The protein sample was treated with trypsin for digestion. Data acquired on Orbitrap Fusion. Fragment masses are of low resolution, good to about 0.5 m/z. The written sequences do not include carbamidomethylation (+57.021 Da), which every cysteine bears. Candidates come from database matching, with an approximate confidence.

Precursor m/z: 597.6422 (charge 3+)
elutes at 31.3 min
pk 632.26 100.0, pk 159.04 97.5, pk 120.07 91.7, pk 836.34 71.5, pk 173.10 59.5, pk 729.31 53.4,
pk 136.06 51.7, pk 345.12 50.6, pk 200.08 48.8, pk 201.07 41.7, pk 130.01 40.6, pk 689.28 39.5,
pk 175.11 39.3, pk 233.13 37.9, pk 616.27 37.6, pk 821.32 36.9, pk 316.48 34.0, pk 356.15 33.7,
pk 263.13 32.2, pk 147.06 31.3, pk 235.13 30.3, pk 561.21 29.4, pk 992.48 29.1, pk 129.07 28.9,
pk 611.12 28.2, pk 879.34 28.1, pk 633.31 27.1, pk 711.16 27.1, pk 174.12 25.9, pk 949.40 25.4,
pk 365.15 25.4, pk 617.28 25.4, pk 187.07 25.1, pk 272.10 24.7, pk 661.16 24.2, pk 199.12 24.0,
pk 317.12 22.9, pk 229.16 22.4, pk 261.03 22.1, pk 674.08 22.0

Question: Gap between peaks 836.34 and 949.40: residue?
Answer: The separation is 113.06, consistent with leucine or isoleucine (L/I) at residue mass 113.08.

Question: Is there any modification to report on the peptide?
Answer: Modifications to report: none.

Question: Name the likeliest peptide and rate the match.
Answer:
- QANENATLLFQCLIR, very likely

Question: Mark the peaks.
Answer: 120.07: immonium F, 836.34: y6, 729.31: b7, 345.12: y5^2+, 200.08: b2, 689.28: y5, 175.11: y1, 616.27: b11^2+, 356.15: b7-H2O^2+, 561.21: y4, 611.12: b6-NH3, 711.16: b7-H2O, 949.40: y7, 365.15: b7^2+